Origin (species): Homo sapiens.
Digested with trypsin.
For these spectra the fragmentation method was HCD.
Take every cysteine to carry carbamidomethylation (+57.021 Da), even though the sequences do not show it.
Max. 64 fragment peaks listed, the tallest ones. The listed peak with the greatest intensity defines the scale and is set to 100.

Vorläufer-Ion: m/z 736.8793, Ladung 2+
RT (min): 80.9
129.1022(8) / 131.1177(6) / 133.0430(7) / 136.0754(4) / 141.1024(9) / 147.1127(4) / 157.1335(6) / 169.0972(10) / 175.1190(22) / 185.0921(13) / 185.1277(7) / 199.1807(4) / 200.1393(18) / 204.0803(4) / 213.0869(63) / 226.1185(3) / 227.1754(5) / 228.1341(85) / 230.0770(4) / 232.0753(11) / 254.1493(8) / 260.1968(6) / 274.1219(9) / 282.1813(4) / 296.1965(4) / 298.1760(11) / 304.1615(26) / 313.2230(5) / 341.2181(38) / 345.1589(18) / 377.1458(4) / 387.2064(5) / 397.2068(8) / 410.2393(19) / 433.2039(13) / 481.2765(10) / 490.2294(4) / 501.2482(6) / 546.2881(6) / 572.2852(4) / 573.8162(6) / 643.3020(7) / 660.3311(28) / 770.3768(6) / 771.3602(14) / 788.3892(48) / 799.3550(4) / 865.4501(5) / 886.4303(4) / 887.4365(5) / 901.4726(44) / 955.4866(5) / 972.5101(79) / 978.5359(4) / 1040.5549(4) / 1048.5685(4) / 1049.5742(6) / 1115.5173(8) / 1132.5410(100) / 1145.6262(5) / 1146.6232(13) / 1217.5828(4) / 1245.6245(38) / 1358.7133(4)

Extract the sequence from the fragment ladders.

The uncharged mass of the precursor at m/z 736.8793 (2+) is 1471.744 Da.

y series, reading in from the C-terminus, initial value water plus a proton (19.018):
y1 175.1190: +156.1012 = R
y2 304.1615: +129.0425 = E
y3 433.2039: +129.0424 = E
y4 546.2881: +113.0842 = L/I
y5 660.3311: +114.0430 = N
y6 788.3892: +128.0581 = Q
y7 901.4726: +113.0834 = L/I
y8 972.5101: +71.0375 = A
y9 1132.5410: +160.0309 = C(+57.02)
y10 1245.6245: +113.0835 = L/I
y11 1358.7133: +113.0888 = L/I
Taking the last y ion from MH+ leaves 114.04 = a gap consistent with N, or G + G

Starting from a proton (1.007), the b series reads from the N-terminus:
b2 228.1341: +227.1268 = tentatively A + R, or L/I + N, or Q + V, order unknown
b3 341.2181: +113.0840 = L/I
b4 501.2482: +160.0301 = C(+57.02)
b5 572.2852: +71.0370 = A
b? 1040.5549: +468.2697 = an unresolved gap
Gap between the last b ion and the whole peptide (MH+, less water): 414.19 = an unresolved gap

These steps get as far as (114.04 Da)LLCALQNLEER, leaving the gaps open. L = Leu or Ile.

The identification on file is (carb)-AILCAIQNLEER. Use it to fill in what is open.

(carb)-A accounts for the 114.04 gap (calc. 114.043).
Calculated mass 1471.745 Da; observed 1471.744 Da.

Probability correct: 99%
Peak annotations: 175.12 y(1)+, 304.16 y(2)+, 433.20 y(3)+, 546.29 y(4)+, 660.33 y(5)+, 788.39 y(6)+, 901.47 y(7)+, 972.51 y(8)+, 1132.54 y(9)+, 1245.62 y(10)+, 1358.71 y(11)+, 228.13 b(2)+, 341.22 b(3)+, 501.25 b(4)+, 572.29 b(5)+, 1040.55 b(9)+, 643.30 y(5)-NH3+, 770.38 y(6)-H2O+, 771.36 y(6)-NH3+, 955.49 y(8)-NH3+, 1115.52 y(9)-NH3+, 200.14 a(2)+, 313.22 a(3)+, 157.13 internal-AI-CO, 185.13 internal-AI, 199.18 internal-IL-CO, 204.08 internal-CA-CO, 227.18 internal-IL, 232.08 internal-CA, 274.12 internal-LC, 345.16 internal-LCA, 387.21 internal-ILC, 133.04 imm(C(cam))